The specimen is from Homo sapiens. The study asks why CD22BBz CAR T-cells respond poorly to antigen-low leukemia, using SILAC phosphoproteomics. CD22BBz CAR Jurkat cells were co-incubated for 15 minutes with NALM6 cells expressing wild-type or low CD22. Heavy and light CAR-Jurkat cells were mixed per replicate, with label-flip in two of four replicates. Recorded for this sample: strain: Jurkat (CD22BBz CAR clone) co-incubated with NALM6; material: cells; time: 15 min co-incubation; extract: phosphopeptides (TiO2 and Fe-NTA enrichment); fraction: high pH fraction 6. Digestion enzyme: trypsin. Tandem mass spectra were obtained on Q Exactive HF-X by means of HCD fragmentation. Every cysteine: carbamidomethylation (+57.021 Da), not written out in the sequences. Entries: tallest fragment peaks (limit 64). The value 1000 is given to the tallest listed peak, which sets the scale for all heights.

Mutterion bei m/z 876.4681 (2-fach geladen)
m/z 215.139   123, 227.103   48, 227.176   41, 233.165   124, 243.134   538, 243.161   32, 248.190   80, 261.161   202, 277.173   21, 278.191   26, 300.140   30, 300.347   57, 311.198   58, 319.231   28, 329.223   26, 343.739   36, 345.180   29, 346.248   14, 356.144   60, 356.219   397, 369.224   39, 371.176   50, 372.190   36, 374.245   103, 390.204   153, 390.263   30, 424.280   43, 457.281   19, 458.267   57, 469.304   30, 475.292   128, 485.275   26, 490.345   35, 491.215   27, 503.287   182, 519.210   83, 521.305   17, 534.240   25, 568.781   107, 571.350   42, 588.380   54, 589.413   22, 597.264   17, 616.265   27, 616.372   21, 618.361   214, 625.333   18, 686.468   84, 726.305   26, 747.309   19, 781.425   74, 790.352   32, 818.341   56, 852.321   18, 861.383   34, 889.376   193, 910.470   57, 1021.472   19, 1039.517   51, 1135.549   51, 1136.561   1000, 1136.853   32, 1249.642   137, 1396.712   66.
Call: LELFLPEEYPMAAPK[+4.0251]
P(correct): 0.99
Next best: none in contention
Mods: a SILAC label on K15
Calculated mass: 1750.9154 Da
Intensity explained: 77%
Bonds covered: 12 of 14
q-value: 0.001
From protein: Ubiquitin-conjugating enzyme E2 N (UBE2N, P61088)
Protein's organism: Homo sapiens
Interpreted peaks: a2 (215.139), PE internal (227.103), LF-CO internal (233.165), b2 (243.134), y2 (248.190), LF internal (261.161), PMA internal (300.140), y3 (319.231), PEE internal (356.144), b3 (356.219), PMAA internal (371.176), ELF-H2O internal (372.190), LFL internal (374.245), ELF internal (390.204), y4 (390.263), a4 (475.292), b4-H2O (485.275), b4 (503.287), PEEY internal (519.210), y5 (521.305), y10++ (568.781), a5 (588.380), PEEYP internal (616.265), b5 (616.372), y6 (618.361), y11++ (625.333), y7 (781.425), y8 (910.470), y9 (1039.517), y10 (1136.561), y11 (1249.642), y12 (1396.712)